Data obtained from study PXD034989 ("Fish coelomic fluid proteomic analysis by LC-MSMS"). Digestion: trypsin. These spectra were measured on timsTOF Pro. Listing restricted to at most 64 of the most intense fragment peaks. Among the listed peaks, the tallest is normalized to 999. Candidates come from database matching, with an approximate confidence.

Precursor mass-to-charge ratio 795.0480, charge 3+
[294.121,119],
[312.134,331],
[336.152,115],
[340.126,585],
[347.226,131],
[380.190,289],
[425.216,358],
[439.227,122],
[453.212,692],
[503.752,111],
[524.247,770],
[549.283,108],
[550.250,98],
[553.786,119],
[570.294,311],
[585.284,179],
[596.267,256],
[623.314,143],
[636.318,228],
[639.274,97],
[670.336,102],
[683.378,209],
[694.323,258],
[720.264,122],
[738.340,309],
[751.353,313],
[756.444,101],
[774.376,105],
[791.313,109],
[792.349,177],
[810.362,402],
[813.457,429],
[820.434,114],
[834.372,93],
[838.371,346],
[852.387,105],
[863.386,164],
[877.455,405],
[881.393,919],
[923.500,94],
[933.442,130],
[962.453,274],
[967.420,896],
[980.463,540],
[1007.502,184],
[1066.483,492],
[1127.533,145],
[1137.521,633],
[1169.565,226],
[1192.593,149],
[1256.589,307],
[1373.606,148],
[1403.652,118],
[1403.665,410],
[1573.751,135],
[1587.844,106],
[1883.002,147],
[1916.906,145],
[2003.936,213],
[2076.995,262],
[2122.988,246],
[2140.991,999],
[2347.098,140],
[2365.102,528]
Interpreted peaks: [(570.294, "y4"), (683.378, "y5"), (820.434, "y6"), (877.455, "y7"), (439.227, "y7^2"), (503.752, "y8^2"), (1169.565, "y9"), (585.284, "y9^2"), (1256.589, "y10"), (1403.665, "y11"), (1573.751, "y13"), (1916.906, "y16"), (2003.936, "y17"), (2140.991, "y18"), (380.190, "b3"), (596.267, "b5"), (810.362, "b7"), (881.393, "b8"), (980.463, "b9"), (1127.533, "b10"), (813.457, "y7-CH4SO"), (1192.593, "y10-CH4SO"), (2076.995, "y18-CH4SO"), (2122.988, "y18-H2O"), (792.349, "b7-H2O"), (863.386, "b8-H2O"), (962.453, "b9-H2O")]
Matches: {"ELHSEVDAVFSYEGHLYM[Oxidation]IK": "99%"}
Modifications: oxidation on M18 | Elemental formula: C108H159N25O34S | Error: +0.8 ppm | Matched intensity: 46% | Cleavages seen: 14 of 19 | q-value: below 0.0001 | Neutral mass: 2382.122 Da